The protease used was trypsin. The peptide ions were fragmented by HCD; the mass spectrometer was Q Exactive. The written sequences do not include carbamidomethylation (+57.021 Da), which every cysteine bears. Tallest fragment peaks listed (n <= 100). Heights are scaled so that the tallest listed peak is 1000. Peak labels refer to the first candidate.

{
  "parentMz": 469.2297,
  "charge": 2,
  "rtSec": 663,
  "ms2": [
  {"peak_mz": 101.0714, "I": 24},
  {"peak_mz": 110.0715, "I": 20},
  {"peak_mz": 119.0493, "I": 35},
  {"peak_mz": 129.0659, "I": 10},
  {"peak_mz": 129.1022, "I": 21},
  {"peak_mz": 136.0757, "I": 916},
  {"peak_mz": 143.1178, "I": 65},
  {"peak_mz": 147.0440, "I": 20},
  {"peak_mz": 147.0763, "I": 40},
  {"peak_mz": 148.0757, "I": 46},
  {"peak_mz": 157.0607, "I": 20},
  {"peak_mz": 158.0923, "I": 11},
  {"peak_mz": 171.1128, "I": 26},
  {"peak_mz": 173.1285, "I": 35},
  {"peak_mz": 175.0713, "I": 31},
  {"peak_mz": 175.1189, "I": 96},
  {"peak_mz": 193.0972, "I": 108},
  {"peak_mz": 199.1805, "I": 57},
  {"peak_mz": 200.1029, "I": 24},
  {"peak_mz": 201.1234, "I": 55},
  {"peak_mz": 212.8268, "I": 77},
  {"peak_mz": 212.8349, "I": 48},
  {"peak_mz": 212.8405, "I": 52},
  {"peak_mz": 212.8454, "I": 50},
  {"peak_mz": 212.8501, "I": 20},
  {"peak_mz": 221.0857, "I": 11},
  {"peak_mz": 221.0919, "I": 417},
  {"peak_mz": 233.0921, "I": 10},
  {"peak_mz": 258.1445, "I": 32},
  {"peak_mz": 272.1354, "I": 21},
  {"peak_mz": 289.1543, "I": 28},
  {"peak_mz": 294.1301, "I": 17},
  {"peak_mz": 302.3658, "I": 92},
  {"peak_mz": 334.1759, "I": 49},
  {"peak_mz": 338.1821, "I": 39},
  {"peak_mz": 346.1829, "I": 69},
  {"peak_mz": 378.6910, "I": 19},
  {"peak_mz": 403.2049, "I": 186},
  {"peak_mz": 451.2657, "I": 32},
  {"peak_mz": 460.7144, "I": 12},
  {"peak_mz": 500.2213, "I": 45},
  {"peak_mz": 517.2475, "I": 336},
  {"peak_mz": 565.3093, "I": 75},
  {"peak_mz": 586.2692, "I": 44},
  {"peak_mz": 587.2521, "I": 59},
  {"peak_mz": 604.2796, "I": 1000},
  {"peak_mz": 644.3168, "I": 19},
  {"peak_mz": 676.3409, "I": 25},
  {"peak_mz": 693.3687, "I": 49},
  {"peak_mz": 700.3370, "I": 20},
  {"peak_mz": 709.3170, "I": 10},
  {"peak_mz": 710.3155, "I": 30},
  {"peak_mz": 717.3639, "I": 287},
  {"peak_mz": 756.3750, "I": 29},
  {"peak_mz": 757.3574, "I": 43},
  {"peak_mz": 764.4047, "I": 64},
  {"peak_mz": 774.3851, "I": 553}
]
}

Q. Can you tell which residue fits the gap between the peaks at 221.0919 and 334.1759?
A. The spacing comes out at 113.0840. That corresponds to leucine or isoleucine (L/I), residue mass 113.0841.

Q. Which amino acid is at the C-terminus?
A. R, that is, arginine.

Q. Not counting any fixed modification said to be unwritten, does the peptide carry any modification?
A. No, there is none to report.

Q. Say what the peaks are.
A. y6 (604.28), immonium Y (136.08), y8 (774.39), b2 (221.09), y5 (517.25), y7 (717.36), y4 (403.20), a2 (193.10), y1 (175.12), y3 (346.18), internal GL-CO (143.12), y6-NH3 (587.25), internal LS (201.12), b3 (334.18), y5-NH3 (500.22), y6-H2O (586.27), y8-NH3 (757.36), internal LS-CO (173.13), internal GLS (258.14), y8-H2O (756.38), internal GL (171.11), y2-NH3 (272.14), y7-NH3 (700.34), y8-H2O²⁺ (378.69), y6-NH3²⁺ (294.13), parent-NH3²⁺ (460.71), y1-NH3 (158.09)

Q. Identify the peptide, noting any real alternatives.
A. YGLSNGGNR
Posterior probability: 99%

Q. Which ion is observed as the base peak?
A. m/z 604.2796 is assigned as y6, that is, the last 6 residues (SNGGNR), charge 1+.

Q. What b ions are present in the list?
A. b2 and b3.

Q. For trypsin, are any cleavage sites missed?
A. Zero.